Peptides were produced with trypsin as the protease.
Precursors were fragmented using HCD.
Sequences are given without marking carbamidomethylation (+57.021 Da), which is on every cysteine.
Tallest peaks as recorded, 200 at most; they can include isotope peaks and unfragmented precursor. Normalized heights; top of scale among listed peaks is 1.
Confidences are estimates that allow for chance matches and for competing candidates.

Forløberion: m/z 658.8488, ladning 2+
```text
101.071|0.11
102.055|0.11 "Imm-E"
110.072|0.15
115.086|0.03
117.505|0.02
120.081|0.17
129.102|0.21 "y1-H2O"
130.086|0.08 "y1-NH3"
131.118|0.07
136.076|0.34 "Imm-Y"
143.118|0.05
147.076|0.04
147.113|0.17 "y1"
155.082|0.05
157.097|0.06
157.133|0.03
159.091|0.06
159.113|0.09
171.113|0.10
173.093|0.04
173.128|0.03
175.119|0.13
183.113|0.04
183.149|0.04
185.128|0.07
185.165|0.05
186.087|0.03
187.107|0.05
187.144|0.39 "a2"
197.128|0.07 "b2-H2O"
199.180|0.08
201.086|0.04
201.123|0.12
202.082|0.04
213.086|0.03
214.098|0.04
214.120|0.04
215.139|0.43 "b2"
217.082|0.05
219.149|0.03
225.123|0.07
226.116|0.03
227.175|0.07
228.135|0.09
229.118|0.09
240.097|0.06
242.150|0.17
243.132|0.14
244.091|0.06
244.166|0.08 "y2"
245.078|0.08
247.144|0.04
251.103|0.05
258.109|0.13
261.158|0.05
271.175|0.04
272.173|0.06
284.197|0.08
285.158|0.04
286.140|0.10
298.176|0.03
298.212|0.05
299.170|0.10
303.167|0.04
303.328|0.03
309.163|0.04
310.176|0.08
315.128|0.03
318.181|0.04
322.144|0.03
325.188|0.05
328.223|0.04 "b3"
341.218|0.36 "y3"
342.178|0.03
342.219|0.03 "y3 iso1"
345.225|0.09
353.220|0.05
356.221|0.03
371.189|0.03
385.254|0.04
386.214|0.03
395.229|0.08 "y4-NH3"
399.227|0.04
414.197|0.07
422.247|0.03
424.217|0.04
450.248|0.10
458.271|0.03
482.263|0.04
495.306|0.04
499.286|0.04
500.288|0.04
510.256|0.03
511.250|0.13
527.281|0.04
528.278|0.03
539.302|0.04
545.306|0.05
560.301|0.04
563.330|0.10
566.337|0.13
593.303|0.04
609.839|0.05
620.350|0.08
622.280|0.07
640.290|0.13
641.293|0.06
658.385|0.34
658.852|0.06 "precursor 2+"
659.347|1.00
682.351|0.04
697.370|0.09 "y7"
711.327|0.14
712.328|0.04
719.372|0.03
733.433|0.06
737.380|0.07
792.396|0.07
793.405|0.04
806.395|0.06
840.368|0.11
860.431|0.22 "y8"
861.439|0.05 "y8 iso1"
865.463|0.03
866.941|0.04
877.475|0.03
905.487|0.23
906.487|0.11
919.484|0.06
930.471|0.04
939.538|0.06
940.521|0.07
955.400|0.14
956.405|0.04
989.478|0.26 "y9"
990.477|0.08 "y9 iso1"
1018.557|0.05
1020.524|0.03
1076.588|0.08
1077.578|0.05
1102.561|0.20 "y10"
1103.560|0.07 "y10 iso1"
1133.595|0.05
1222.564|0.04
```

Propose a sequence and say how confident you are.
TLIEYMGPAPPK - 99%

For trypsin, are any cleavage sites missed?
None.

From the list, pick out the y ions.
y1, y2, y3, y7, y8, y9 and y10.